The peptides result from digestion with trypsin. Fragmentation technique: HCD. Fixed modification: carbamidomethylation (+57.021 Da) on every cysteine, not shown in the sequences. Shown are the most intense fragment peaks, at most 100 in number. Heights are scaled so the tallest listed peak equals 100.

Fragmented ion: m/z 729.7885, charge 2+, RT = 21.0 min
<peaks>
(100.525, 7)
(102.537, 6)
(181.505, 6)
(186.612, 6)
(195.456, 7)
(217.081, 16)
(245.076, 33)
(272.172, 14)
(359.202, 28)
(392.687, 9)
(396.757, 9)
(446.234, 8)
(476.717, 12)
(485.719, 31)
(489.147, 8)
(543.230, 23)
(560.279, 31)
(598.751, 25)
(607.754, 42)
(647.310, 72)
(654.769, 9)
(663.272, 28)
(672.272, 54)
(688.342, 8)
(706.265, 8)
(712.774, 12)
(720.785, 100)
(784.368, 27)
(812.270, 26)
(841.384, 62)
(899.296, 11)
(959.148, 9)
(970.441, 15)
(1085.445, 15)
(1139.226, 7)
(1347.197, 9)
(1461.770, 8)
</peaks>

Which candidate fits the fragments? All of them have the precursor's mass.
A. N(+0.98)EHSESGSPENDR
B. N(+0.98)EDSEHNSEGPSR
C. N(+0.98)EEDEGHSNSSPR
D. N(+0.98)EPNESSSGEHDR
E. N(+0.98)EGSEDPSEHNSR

C
b and y ions matched: 3 for A, 4 for B, 18 for C, 3 for D and 3 for E.

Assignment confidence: confident
Assignments:
| m/z | ion |
|---|---|
| 217.081 | a2 |
| 245.076 | b2 |
| 272.172 | y2 |
| 359.202 | y3 |
| 392.687 | y7^2 |
| 446.234 | y4 |
| 476.717 | y9-H2O^2 |
| 485.719 | y9^2 |
| 489.147 | b4 |
| 543.230 | y10^2 |
| 560.279 | y5 |
| 598.751 | y11-H2O^2 |
| 607.754 | y11^2 |
| 647.310 | y6 |
| 663.272 | y12-H2O^2 |
| 672.272 | y12^2 |
| 720.785 | precursor-H2O^2 |
| 784.368 | y7 |
| 812.270 | b7 |
| 841.384 | y8 |
| 899.296 | b8 |
| 970.441 | y9 |
| 1085.445 | y10 |